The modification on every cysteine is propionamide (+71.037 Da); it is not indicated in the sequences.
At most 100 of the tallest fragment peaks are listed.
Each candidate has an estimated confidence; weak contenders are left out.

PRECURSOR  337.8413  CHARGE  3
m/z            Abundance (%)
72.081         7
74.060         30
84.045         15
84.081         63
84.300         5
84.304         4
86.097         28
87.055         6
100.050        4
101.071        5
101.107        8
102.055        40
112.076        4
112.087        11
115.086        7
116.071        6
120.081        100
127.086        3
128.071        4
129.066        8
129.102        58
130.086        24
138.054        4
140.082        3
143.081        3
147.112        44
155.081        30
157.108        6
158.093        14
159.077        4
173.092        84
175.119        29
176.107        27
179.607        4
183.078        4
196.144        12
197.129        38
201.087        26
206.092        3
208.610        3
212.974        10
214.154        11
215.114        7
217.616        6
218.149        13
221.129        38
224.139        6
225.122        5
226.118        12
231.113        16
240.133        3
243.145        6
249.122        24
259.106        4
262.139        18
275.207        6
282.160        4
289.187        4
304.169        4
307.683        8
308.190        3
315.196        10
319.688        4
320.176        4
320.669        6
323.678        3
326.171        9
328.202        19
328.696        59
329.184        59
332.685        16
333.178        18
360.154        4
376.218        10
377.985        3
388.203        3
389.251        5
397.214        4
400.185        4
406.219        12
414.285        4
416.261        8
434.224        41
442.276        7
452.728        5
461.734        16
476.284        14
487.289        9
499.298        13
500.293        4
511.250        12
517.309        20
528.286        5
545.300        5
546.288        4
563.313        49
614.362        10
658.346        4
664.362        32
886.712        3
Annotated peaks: 147.112 [y1], 74.060 [y1^2+], 275.207 [y2], 389.251 [y3], 476.284 [y4], 563.313 [y5], 282.160 [y5^2+], 664.362 [y6], 332.685 [y6^2+], 406.219 [y7^2+], 201.087 [b2], 129.102 [y1-H2O], 130.086 [y1-NH3], 545.300 [y5-H2O], 546.288 [y5-NH3], 323.678 [y6-H2O^2+], 397.214 [y7-H2O^2+], 461.734 [y8-H2O^2+], 183.078 [b2-H2O], 173.092 [a2], 84.045 [immonium E-H2O], 84.081 [immonium K-NH3], 87.055 [immonium N], 101.107 [immonium K], 102.055 [immonium E], 120.081 [immonium F]
Interpretation: AEFTSSNKK, probability 0.99
Modified residues: none; Formula: C43H70N12O16; Bond coverage: 7 of 8; Source protein: Leucine zipper transcription factor-like protein 1 (LZTFL1, Q3ZBL4); Protein positions: 120-128; Organism: Bos taurus; Neutral mass: 1010.502 Da

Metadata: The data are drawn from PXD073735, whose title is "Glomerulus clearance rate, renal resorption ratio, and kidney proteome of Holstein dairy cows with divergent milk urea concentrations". Sample species: Bos taurus. Experimental condition: strain: German Holstein; material: kidney cortex and medulla; medium: total mixed ration, 15% crude protein. Proteolysis was carried out with trypsin. The spectra were recorded on Q Exactive HF.